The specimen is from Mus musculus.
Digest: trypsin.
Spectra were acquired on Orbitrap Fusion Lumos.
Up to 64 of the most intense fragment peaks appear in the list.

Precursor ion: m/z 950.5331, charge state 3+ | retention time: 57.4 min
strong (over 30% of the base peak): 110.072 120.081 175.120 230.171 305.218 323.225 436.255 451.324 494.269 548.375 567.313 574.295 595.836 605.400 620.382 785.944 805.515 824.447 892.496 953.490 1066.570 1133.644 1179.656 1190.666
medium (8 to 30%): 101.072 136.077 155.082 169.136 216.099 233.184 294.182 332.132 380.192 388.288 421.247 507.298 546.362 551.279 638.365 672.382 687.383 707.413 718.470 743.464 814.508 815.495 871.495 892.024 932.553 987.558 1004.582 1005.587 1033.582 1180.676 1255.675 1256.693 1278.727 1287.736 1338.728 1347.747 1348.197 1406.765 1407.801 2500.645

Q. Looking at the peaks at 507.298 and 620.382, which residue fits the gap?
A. Spacing 113.084 -> leucine or isoleucine (L/I), residue mass 113.084.

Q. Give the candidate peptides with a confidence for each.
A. (tmtpro)-MALSGQLQGPPVAEMMVSLGPK(tmtpro) [almost certain]

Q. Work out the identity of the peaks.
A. 101.072 is Q immonium, 294.182 is int. PPV, 305.218 is whole tag, 332.132 is int. AEM, 436.255 is b1, 451.324 is y1, 494.269 is int. PPVAE, 507.298 is b2, 548.375 is y2, 605.400 is y3, 620.382 is b3, 707.413 is b4, 805.515 is y5, 892.496 is b6, 987.558 is b7-H2O, 1005.587 is b7, 1133.644 is b8, 1190.666 is b9, 1287.736 is b10

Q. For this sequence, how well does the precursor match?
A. The mass error is +9.3 ppm, as the calculated m/z is 950.5243.

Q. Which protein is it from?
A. Nondiscriminating glutamyl-tRNA synthetase EARS2, mitochondrial (Ears2, Q9CXJ1), residues 490 to 511.

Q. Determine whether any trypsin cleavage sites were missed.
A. It has none.

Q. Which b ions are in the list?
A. b1, b2, b3, b4, b6, b7, b8, b9 and b10.